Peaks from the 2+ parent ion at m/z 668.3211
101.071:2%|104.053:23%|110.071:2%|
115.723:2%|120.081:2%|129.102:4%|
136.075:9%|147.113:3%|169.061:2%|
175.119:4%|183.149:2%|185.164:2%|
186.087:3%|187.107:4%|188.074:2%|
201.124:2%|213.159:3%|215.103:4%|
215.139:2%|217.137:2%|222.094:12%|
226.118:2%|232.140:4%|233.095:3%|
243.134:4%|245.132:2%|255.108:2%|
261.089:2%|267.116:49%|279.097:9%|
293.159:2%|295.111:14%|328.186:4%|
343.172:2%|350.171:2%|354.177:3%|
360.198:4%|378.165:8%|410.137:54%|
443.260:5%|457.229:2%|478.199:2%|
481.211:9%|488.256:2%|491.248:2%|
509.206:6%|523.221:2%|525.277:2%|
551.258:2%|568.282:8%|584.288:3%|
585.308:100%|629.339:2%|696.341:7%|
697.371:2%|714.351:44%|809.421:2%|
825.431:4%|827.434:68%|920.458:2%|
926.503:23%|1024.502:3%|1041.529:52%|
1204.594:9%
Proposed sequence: MYDVLEPQQGR
How sure: 99%
Chemical formula: C57H90N16O19S
Calculated monoisotopic mass: 1334.6289 Da
Bonds covered: 10 of 10
From protein: A-kinase anchor protein SPHKAP (SPHKAP, Q2M3C7)
Position in protein: 18-28
Organism: Homo sapiens
Stretches of unproven order: none
Peak annotations:
m/z 175.119: y1+
m/z 232.140: y2+
m/z 360.198: y3+
m/z 488.256: y4+
m/z 585.308: y5+
m/z 293.159: y5++
m/z 714.351: y6+
m/z 827.434: y7+
m/z 926.503: y8+
m/z 1041.529: y9+
m/z 1204.594: y10+
m/z 295.111: b2+
m/z 410.137: b3+
m/z 509.206: b4+
m/z 343.172: y3-NH3+
m/z 568.282: y5-NH3+
m/z 696.341: y6-H2O+
m/z 809.421: y7-H2O+
m/z 1024.502: y9-NH3+
m/z 267.116: a2+
m/z 481.211: a4+
m/z 185.164: int. VL-CO
m/z 186.087: int. QG
m/z 187.107: int. DV-CO
m/z 213.159: int. VL
m/z 215.103: int. DV
m/z 215.139: int. LE-CO
m/z 226.118: int. PQ
m/z 243.134: int. LE
m/z 279.097: int. YD
m/z 328.186: int. DVL
m/z 354.177: int. PQQ
m/z 378.165: int. YDV
m/z 457.229: int. DVLE
m/z 491.248: int. YDVL
m/z 101.071: Imm-Q
m/z 104.053: Imm-M
m/z 136.075: Imm-Y

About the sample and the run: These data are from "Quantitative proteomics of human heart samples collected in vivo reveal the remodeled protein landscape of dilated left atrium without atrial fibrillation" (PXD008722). The sample derives from Homo sapiens. Conditions of this sample: material: right atrium biopsy; clinical group: mitral valve regurgitation; fraction: 3. Digested with trypsin. For these measurements the instrument was Q Exactive and fragmentation was done by HCD.